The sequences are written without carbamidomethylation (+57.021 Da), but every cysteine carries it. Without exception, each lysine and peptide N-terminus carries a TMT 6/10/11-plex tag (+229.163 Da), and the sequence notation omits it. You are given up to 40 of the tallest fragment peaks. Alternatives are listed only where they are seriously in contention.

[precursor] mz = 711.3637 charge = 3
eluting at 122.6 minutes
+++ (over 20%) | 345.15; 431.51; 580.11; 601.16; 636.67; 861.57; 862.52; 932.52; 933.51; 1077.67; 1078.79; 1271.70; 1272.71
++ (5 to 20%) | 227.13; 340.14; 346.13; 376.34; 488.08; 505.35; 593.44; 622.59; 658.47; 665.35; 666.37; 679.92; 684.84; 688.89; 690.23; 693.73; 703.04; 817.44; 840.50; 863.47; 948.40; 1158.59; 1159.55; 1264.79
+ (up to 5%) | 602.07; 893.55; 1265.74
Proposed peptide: ADNTWDPEIPVCEK
Posterior probability: 99%
Close rivals: none found
Mods: only the fixed ones
Molecular formula: C88[13C]8H148N20[15N]2O30S
Error: +1.5 ppm
Matched intensity: 63%
Protein match: Complement receptor type 2 (CR2, P20023)
Position in protein: 646-659
Taxon: Homo sapiens
Measured neutral mass: 2131.069 Da
Stretches of unproven order: A1-W5, P7-E8
Assigned peaks: 376.34 [y1] | 431.51 [y5^2] | 488.08 [y6^2] | 505.35 [y2] | 580.11 [b8^2] | 601.16 [y8^2] | 636.67 [b9^2] | 658.47 [y9^2] | 665.35 [y3] | 666.37 [y3 isotope] | 684.84 [b10^2] | 817.44 [b5] | 861.57 [y5] | 932.52 [b6] | 933.51 [b6 isotope] | 1158.59 [b8] | 1159.55 [b8 isotope] | 1271.70 [b9]

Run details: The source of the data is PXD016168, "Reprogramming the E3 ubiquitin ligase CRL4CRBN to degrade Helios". The sample was sourced from Homo sapiens. Proteolytic enzyme: trypsin. Mass spectrometer Orbitrap Fusion Lumos, fragmentation CID. Expect fragment mass errors of up to 0.5 m/z.